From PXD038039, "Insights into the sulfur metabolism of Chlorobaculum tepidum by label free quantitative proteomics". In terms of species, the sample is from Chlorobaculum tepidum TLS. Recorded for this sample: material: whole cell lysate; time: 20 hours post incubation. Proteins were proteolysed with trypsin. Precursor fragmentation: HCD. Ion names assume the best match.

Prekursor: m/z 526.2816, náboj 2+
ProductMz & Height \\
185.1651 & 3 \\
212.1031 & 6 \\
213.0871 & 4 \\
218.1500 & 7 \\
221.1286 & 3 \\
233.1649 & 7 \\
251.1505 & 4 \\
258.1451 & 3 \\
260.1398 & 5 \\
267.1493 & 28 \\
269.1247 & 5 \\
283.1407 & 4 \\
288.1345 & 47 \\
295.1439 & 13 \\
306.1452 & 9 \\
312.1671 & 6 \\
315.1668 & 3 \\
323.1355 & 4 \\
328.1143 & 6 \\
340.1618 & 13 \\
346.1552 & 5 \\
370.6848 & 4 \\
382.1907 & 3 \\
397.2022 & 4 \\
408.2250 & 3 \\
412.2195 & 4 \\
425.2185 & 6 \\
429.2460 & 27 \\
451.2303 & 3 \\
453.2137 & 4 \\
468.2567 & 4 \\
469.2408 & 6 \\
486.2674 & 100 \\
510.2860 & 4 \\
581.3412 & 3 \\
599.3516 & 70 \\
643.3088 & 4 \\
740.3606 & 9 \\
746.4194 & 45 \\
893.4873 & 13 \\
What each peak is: 212.1031 internal-PN; 218.1500 y2; 267.1493 internal-FF-CO; 269.1247 internal-GPN; 283.1407 internal-PNA; 288.1345 b3-H2O; 295.1439 internal-FF; 306.1452 b3; 315.1668 y3-NH3; 340.1618 internal-GPNA; 412.2195 y4-NH3; 425.2185 a4; 429.2460 y4; 453.2137 b4; 469.2408 y5-NH3; 486.2674 y5; 599.3516 y6; 746.4194 y7; 893.4873 y8
Hits:
  GTFFIGPNAK (confidence 99%)
Modifications: none; Molecular formula: C50H74N12O13; Calculated mass: 1050.5498 Da; Explained intensity: 81%; Bonds covered: 6 of 9; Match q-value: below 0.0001; Source protein: Large ribosomal subunit assembly factor BipA (typA, Q8KCJ5); Order not fixed by the main ion series: G1-T2, P7-N8, A9-K10